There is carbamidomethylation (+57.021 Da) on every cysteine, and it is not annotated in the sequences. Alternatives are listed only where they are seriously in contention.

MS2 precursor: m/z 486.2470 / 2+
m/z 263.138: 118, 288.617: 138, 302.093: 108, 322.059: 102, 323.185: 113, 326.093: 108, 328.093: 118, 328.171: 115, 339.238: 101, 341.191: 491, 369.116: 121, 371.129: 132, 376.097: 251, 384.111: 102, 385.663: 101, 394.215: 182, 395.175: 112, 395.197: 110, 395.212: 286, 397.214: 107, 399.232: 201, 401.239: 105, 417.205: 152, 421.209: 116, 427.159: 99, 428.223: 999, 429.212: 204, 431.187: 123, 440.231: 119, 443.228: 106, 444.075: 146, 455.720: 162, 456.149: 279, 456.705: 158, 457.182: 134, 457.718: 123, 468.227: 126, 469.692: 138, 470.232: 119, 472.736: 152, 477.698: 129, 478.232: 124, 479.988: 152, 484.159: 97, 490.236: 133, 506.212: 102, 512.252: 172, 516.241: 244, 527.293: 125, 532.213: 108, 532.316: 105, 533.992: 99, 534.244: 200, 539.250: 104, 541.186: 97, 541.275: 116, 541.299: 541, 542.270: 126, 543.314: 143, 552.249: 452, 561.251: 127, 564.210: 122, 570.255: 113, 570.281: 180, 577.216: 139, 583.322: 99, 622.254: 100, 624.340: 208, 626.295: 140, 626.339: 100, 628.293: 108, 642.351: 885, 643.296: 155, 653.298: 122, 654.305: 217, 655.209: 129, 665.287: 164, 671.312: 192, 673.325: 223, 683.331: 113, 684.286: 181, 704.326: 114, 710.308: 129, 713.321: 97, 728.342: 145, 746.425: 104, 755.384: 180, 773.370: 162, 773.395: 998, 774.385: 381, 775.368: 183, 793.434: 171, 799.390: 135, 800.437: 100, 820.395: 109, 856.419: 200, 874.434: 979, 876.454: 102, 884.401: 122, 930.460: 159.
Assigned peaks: 341.191 (y3 +HGK); 428.223 (y4 +S); 541.299 (y5 +L); 642.351 (y6 +T); 773.395 (y7 +M); 874.434 (y8 +T); 431.187 (b4); 624.340 (y6-H2O); 755.384 (y7-H2O); 856.419 (y8-H2O); 429.212 (y8-NH3++); 395.197 (int LSHG)
First choice: PTMTLSHGK, 0.99
Chemical formula: C41H70N12O13S
Precursor mass error: -11.5 ppm
Share of listed intensity explained: 32%
Cleavages seen: 6 of 8
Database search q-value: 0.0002
Observed mass: 970.479 Da
Termini: one end was not made by the enzyme

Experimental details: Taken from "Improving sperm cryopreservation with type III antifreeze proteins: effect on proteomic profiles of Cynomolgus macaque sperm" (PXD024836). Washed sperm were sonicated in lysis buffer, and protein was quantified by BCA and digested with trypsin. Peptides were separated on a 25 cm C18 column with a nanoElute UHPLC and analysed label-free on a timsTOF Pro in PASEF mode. Conditions of this sample: organism: Macaca fascicularis; material: sperm. Digestion enzyme: trypsin. For these measurements the instrument was timsTOF Pro.